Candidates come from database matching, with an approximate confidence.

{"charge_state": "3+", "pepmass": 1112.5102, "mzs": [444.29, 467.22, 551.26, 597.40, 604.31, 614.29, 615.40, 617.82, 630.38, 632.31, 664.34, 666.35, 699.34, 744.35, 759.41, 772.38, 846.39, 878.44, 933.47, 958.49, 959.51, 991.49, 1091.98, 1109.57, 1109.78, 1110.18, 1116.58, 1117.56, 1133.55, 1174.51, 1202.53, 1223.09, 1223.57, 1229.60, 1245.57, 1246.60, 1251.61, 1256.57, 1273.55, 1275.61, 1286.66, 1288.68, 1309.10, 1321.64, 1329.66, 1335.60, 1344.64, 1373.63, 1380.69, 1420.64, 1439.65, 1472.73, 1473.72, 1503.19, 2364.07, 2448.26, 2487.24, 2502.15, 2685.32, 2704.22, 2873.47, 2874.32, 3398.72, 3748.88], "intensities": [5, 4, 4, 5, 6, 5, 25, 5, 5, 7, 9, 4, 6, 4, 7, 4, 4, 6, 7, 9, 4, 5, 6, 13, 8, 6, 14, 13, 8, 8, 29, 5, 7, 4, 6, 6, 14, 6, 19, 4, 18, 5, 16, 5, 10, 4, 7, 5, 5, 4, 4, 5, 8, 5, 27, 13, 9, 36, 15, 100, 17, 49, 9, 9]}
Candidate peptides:
1. GGAFEGISN(+0.98)GPFGHGYGEGAGEGIDELEWIVGR, 70%
What each peak is:
- 444.29: y4
- 630.38: y5
- 759.41: y6
- 1116.58: y9
- 1286.66: y11
- 1472.73: y13
- 772.38: y14++
- 1223.09: y23++
- 2502.15: y24
- 1309.10: y25++
- 2704.22: y26
- 2874.32: y28
- 632.31: b7
- 1503.19: b30++
- 699.34: y12-H2O++
- 614.29: b7-H2O
- 1174.51: b13-H2O
- 604.31: a7

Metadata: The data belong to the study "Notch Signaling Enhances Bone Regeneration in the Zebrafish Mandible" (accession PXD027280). The material is from Danio rerio. Experimental condition: material: regenerating mandible tissue. The digestion used trypsin. Run on Q Exactive HF. Fragment m/z values are singly charged equivalents where a charge could be assigned, and as recorded otherwise.